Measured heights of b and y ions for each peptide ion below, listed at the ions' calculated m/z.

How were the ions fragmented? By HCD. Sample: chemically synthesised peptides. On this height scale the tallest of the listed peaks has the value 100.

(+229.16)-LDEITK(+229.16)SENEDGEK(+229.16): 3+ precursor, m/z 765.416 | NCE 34
343.254 29 b1
376.276 43 y1
458.281 63 b2
505.318 5 y2
562.340 100 y3
579.860 18 b6^2
587.324 30 b3
623.376 11 b7^2
677.367 18 y4
687.898 23 b8^2
700.408 14 b4
744.919 8 b9^2
747.396 8 y9^2
797.920 9 y10^2
801.456 7 b5
806.409 8 y5
809.440 12 b10^2
854.462 10 y11^2
866.954 39 b11^2
918.983 17 y12^2
920.452 17 y6
959.986 5 b13^2
976.497 9 y13^2
1049.495 4 y7
1136.527 8 y8

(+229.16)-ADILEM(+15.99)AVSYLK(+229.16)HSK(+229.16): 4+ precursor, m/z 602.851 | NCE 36
376.276 28 y1
416.234 14 b2
440.940 5 y7^3
463.308 15 y2
473.962 4 y8^3
479.316 20 y4^2
529.318 42 b3
535.858 16 y5^2
600.367 13 y3
617.390 24 y6^2
642.402 43 b4
660.906 100 y7^2
710.440 38 y8^2
745.958 29 y9^2
771.445 37 b5
918.480 8 b6
989.518 9 b7

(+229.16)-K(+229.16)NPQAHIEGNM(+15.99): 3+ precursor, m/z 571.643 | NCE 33
166.053 25 y1
280.096 8 y2
294.218 1 b1^2
337.118 5 y3
351.239 5 b2^2
463.795 12 b4^2
466.160 2 y4
499.313 35 b5^2
567.843 100 b6^2
579.244 2 y5
587.428 2 b1
624.385 23 b7^2
688.906 24 b8^2
701.471 2 b2
717.417 8 b9^2
774.438 18 b10^2
926.582 1 b4
997.620 4 b5

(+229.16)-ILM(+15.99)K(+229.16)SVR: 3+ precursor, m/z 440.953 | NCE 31
175.119 100 y1
274.187 2 y2
343.254 12 b1
359.742 5 y4^2
361.219 2 y3
456.338 10 b2
480.819 12 b4^2
524.335 20 b5^2
573.870 20 b6^2

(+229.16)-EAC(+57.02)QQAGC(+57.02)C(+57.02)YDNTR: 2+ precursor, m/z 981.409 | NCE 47
175.119 63 y1
276.167 16 y2
359.213 100 b1
390.210 82 y3
430.250 46 b2
505.237 7 y4
590.281 36 b3
668.300 4 y5
718.339 21 b4
828.331 3 y6
846.398 14 b5
917.435 5 b6
974.456 3 b7
988.361 1 y7
1045.383 3 y8
1116.420 3 y9
1244.478 1 y10

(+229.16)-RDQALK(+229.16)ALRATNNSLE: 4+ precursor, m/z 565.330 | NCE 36
148.060 62 y1
251.153 15 b2^2
261.145 19 y2
315.182 2 b3^2
386.271 2 b1
501.298 12 b2
504.324 2 b9^3
561.686 2 b11^3
586.674 2 y14^3
599.700 13 b12^3
637.714 80 b13^3
666.725 100 b14^3
704.420 19 b15^3
879.507 5 y14^2
899.047 4 b12^2
956.068 5 b13^2

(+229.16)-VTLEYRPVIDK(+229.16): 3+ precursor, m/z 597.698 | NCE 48
329.239 65 b1
376.276 100 y1
400.758 1 y5^2
430.286 75 b2
478.808 1 y6^2
491.303 35 y2
496.292 5 b6^2
543.370 47 b3
560.340 7 y7^2
594.353 2 b8^2
604.387 33 y3
672.413 66 b4
703.455 11 y4
708.408 3 b10^2
731.927 1 y10^2
800.508 23 y5
835.476 10 b5

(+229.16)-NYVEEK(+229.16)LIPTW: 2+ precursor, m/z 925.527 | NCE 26
344.213 1 b1
403.198 9 y3
507.276 1 b2
516.282 1 y4
606.345 1 b3
611.348 2 b6^2
667.890 15 b7^2
724.432 100 b8^2
735.387 1 b4
772.958 2 b9^2
823.482 14 b10^2
864.430 1 b5
986.624 1 y6
1115.666 1 y7
1221.688 1 b6
1244.709 1 y8
1334.772 3 b7
1343.777 1 y9
1447.856 16 b8
1506.841 1 y10

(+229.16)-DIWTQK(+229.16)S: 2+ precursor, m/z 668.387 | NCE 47
345.197 100 b1
458.281 38 b2
463.308 12 y2
591.366 9 y3
644.361 17 b3
692.414 12 y4
745.408 9 b4
878.493 4 y5